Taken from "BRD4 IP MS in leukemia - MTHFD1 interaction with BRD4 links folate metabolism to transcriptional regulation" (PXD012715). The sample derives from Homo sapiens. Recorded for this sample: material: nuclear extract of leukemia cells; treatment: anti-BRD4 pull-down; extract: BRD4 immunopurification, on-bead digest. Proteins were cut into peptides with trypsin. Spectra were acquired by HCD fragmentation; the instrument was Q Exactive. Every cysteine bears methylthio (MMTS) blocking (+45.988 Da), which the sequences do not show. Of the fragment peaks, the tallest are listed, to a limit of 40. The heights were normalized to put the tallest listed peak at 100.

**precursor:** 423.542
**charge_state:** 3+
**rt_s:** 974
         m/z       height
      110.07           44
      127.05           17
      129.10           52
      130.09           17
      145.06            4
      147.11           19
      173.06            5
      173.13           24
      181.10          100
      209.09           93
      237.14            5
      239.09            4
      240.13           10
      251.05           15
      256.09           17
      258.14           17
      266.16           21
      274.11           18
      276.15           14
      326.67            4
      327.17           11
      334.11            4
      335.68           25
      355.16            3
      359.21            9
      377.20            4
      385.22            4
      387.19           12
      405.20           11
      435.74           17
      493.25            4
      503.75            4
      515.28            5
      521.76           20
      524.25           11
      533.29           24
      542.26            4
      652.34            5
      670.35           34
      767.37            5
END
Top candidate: EPGDTVHKEEK
Reliability: firm, 99%
Not ruled out: none found
Modified residues: none | Theoretical neutral mass: 1267.6044 Da | Cleavages seen: 9 of 10 | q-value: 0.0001 | Source protein: p21-activated protein kinase-interacting protein 1 (PAK1IP1, Q9NWT1)
Interpreted peaks:
110.07	immonium H
129.10	y1-H2O
130.09	y1-NH3
145.06	internal GD-CO
147.11	y1
173.06	internal GD
209.09	b2-H2O
237.14	internal VH
256.09	internal GDT-H2O
258.14	y2-H2O
266.16	internal HK
274.11	internal GDT
276.15	y2
326.67	y5-H2O^2
327.17	y5-NH3^2
335.68	y5^2
385.22	y6^2
387.19	y3-H2O
405.20	y3
435.74	y7^2
493.25	y8^2
515.28	y4-H2O
521.76	y9^2
524.25	internal HKEE
533.29	y4
652.34	y5-H2O
670.35	y5